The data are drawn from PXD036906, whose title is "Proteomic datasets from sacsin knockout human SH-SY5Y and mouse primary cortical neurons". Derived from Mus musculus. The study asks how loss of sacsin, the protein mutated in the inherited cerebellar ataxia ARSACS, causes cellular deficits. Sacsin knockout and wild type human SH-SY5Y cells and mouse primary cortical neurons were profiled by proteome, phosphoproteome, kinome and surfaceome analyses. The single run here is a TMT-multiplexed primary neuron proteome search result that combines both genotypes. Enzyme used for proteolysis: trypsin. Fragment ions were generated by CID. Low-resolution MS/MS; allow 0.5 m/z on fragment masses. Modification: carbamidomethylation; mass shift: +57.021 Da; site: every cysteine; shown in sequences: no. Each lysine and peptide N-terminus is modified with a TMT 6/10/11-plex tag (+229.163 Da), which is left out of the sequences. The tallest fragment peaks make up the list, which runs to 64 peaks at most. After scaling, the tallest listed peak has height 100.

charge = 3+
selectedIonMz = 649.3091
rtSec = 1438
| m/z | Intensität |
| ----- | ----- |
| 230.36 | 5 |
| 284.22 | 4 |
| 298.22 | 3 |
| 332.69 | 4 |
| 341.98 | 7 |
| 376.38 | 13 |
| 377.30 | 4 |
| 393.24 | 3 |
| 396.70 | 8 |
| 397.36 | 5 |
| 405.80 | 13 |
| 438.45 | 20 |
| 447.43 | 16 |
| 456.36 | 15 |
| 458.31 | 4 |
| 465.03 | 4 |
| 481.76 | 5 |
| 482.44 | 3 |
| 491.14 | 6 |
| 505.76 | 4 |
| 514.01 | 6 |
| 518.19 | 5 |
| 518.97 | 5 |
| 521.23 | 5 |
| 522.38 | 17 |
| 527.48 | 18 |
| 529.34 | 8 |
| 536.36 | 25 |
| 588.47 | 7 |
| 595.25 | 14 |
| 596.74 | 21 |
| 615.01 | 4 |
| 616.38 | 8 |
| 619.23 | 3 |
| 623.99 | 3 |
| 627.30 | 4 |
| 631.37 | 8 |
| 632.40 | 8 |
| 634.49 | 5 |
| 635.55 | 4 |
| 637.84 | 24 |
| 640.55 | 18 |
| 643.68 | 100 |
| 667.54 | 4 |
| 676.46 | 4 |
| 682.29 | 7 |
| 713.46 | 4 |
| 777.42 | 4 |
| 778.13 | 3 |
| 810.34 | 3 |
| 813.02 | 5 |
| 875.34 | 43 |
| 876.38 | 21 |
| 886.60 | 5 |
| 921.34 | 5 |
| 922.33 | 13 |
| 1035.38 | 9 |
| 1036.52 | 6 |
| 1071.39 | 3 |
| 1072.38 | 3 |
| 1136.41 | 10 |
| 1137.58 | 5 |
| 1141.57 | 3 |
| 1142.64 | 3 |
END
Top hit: NNHSQTCPQEQAFR
Confidence in the match: 99%
Runners-up: none found
Theoretical neutral mass: 1944.9063 Da | Precursor mass error: -0.5 ppm | Explained intensity: 54% | Protein match: Capping protein, Arp2/3 and myosin-I linker protein 3 (Carmil3, Q3UFQ8) | Species: Mus musculus | Order not fixed by the main ion series: N1-N2, P8-E10, A12-R14
Marked peaks: y3 393.24, b5 2+ 405.80, y7 2+ 438.45, b6 2+ 456.36, b2 458.31, y8 2+ 518.19, y4 521.23, b7-H2O 2+ or b7-NH3 2+ 527.48, b7 2+ 536.36, b3 595.25, precursor-H2O 3+ 643.68, y11 2+ 676.46, b4 682.29, b11 2+ 777.42, b5 810.34, y7 875.34, y7 M+1 876.38, y8 1035.38, y8 M+1 1036.52, b7 1071.39, y9 1136.41, y9 M+1 1137.58